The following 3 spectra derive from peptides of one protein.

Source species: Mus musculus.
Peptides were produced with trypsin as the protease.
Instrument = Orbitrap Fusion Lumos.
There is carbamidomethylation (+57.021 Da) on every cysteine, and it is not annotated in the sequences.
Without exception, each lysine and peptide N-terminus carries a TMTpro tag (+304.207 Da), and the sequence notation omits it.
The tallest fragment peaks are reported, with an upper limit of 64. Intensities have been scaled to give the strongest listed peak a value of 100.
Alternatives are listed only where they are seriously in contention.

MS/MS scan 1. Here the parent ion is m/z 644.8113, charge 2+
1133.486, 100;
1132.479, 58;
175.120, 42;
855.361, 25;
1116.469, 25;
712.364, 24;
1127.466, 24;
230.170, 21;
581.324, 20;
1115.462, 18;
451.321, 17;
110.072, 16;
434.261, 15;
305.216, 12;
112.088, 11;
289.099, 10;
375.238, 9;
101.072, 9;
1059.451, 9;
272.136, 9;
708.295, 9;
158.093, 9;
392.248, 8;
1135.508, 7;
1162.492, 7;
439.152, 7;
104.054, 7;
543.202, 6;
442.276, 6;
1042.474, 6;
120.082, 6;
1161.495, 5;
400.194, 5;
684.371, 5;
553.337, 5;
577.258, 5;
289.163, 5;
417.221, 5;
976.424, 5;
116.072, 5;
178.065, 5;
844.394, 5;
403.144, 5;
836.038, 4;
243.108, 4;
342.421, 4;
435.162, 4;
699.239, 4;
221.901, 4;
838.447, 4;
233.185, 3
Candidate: EFMCQNR
Estimated probability: 99%
Explained peaks: 101.072 imm Q; 104.054 imm M; 112.088 imm R-17; 120.082 imm F; 158.093 y1-17; 175.120 y1; 272.136 y2-17; 289.163 y2; 305.216 cleaved tag; 400.194 y3-17; 403.144 CQN internal; 417.221 y3; 434.261 b1; 553.337 a2; 577.258 y4; 581.324 b2; 684.371 a3; 708.295 y5; 712.364 b3; 855.361 y6

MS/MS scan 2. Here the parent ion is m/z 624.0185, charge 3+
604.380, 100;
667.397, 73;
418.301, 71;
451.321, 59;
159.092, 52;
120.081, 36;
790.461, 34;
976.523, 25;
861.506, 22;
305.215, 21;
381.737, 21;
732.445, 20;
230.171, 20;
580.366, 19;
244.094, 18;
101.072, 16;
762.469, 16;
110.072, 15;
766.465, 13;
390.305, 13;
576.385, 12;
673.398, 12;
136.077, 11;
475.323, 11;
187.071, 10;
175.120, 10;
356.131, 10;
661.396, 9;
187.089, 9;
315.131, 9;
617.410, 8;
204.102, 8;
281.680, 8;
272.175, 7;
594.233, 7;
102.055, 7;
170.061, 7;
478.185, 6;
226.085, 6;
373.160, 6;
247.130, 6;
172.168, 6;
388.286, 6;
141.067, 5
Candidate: LWWADQVSEK
Estimated probability: 99%
Explained peaks: 101.072 imm Q; 102.055 imm E; 159.092 imm W; 187.071 AD internal; 244.094 DQ internal; 281.680 y2-18(2+); 305.215 cleaved tag; 315.131 ADQ internal; 390.305 a1; 418.301 b1; 451.321 y1; 576.385 a2; 580.366 y2; 604.380 b2; 667.397 y3; 762.469 a3; 766.465 y4; 790.461 b3; 861.506 b4; 976.523 b5

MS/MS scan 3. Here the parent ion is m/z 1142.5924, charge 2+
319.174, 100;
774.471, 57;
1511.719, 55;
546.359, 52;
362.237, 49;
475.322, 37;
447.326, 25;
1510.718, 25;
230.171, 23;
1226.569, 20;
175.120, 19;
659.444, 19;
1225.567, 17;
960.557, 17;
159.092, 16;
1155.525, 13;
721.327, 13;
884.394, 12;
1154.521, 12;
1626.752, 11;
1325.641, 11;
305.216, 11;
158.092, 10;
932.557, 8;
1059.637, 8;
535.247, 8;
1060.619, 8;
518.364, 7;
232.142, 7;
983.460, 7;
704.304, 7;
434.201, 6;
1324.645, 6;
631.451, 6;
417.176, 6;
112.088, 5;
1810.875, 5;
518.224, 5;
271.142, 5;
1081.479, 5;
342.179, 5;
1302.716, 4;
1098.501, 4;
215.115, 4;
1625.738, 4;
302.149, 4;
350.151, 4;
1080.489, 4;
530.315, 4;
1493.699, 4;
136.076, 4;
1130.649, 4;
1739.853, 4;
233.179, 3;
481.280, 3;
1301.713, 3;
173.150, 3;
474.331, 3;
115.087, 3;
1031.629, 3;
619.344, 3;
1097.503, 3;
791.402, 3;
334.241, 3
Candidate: GIAIDWVAGNVYWTDSGR
Estimated probability: 99%
Explained peaks: 112.088 imm R-17; 136.076 imm Y; 158.092 y1-17; 159.092 imm W; 175.120 y1; 215.115 y2-17; 232.142 y2; 271.142 GNV internal; 302.149 y3-17; 305.216 cleaved tag; 319.174 y3; 334.241 a1; 342.179 VAGN internal; 350.151 YW internal; 362.237 b1; 417.176 y4-17; 434.201 y4; 447.326 a2; 475.322 b2; 518.224 y5-17; 518.364 a3; 535.247 y5; 546.359 b3; 631.451 a4; 659.444 b4; 704.304 y6-17; 721.327 y6; 774.471 b5; 884.394 y7; 932.557 a6; 960.557 b6; 983.460 y8; 1080.489 y9-17; 1097.503 y9; 1130.649 b8; 1154.521 y10; 1155.525 y10 isotope; 1225.567 y11; 1226.569 y11 isotope; 1301.713 b10; 1302.716 b10 isotope; 1324.645 y12; 1493.699 y13-17; 1510.718 y13; 1625.738 y14

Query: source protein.
Prolow-density lipoprotein receptor-related protein 1 (Lrp1, Q91ZX7).